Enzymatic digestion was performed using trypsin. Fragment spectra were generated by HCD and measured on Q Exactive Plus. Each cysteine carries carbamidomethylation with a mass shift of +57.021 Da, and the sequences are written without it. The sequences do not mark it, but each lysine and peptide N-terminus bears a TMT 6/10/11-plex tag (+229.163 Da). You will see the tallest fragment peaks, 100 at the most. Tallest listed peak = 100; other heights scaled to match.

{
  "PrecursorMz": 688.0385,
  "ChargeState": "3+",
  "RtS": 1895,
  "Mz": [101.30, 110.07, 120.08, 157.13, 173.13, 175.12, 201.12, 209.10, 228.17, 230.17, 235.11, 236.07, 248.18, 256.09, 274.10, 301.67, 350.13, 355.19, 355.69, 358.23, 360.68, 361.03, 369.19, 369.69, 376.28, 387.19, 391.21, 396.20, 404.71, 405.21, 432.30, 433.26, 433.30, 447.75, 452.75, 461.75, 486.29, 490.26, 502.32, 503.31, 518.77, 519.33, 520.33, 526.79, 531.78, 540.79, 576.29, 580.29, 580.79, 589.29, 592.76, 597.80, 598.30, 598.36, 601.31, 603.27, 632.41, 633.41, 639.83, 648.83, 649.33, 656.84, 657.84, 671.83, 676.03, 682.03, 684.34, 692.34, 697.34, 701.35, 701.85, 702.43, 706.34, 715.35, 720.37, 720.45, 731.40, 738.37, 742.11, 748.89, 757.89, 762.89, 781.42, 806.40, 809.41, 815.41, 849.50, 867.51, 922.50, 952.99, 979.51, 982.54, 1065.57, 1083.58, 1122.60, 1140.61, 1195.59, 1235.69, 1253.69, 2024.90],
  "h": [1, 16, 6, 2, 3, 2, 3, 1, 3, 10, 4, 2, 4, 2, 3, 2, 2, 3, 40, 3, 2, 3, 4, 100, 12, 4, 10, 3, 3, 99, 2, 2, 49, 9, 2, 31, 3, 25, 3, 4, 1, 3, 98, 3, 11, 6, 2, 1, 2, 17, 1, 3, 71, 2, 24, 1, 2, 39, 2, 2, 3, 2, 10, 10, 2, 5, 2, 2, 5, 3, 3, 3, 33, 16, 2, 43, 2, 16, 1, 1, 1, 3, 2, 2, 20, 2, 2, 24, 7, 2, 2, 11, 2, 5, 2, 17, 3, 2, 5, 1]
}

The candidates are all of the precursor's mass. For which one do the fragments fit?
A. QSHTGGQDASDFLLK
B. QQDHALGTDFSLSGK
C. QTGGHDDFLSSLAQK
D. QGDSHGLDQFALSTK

QQDHALGTDFSLSGK, option B. Matched b and y ions stand at 3 for A, 28 for B, 3 for C and 2 for D.

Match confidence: secure, 99%
Ions assigned: 376.28 -> y1; 433.30 -> y2; 520.33 -> y3; 633.41 -> y4; 720.45 -> y5; 867.51 -> y6; 982.54 -> y7; 1083.58 -> y8; 1140.61 -> y9; 1253.69 -> y10; 731.40 -> y12(2+); 358.23 -> b1; 486.29 -> b2; 601.31 -> b3; 738.37 -> b4; 369.69 -> b4(2+); 809.41 -> b5; 405.21 -> b5(2+); 922.50 -> b6; 461.75 -> b6(2+); 979.51 -> b7; 490.26 -> b7(2+); 540.79 -> b8(2+); 1195.59 -> b9; 598.30 -> b9(2+); 671.83 -> b10(2+); 715.35 -> b11(2+); 815.41 -> b13(2+); 502.32 -> y3-H2O; 702.43 -> y5-H2O; 849.50 -> y6-H2O; 1065.57 -> y8-H2O; 1122.60 -> y9-H2O; 1235.69 -> y10-H2O; 360.68 -> b4-H2O(2+); 396.20 -> b5-H2O(2+); 452.75 -> b6-H2O(2+); 531.78 -> b8-H2O(2+); 589.29 -> b9-H2O(2+); 706.34 -> b11-H2O(2+); 762.89 -> b12-H2O(2+); 806.40 -> b13-H2O(2+); 781.42 -> a5; 682.03 -> precursor-H2O(3+); 173.13 -> internal SL-CO; 201.12 -> internal SL; 209.10 -> internal HA; 235.11 -> internal FS; 256.09 -> internal GTD-H2O; 274.10 -> internal GTD; 350.13 -> internal DFS; 387.19 -> internal LGTD; 110.07 -> imm. H; 120.08 -> imm. F; 230.17 -> cleaved tag